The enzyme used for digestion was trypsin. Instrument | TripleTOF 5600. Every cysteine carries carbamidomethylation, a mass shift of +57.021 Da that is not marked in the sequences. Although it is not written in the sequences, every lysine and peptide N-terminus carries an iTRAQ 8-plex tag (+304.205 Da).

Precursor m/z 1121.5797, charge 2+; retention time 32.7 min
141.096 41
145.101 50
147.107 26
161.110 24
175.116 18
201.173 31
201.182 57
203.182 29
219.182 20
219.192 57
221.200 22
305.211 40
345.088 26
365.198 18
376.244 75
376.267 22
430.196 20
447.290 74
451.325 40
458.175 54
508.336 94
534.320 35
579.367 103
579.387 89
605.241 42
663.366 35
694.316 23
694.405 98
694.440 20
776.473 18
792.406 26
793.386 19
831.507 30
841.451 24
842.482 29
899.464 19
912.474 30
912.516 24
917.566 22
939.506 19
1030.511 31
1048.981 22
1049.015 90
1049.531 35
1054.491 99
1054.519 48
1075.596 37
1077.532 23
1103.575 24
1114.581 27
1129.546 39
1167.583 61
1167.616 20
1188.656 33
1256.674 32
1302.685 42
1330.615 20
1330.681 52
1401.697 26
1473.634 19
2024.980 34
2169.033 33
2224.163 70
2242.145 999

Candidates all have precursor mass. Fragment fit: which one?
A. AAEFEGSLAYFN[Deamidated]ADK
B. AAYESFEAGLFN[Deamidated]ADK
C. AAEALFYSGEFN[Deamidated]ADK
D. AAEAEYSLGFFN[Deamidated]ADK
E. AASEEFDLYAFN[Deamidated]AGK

Answer: E, AASEEFDLYAFN[Deamidated]AGK.

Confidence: 99%
Annotation: 451.33 y1 | 508.34 y2 | 579.39 y3 | 694.41 y4 | 912.52 y6 | 1188.66 y8 | 376.24 b1 | 447.29 b2 | 534.32 b3 | 663.37 b4 | 792.41 b5 | 1054.49 b7 | 1167.58 b8 | 1401.70 b10 | 2242.15 parent | 305.21 tag ion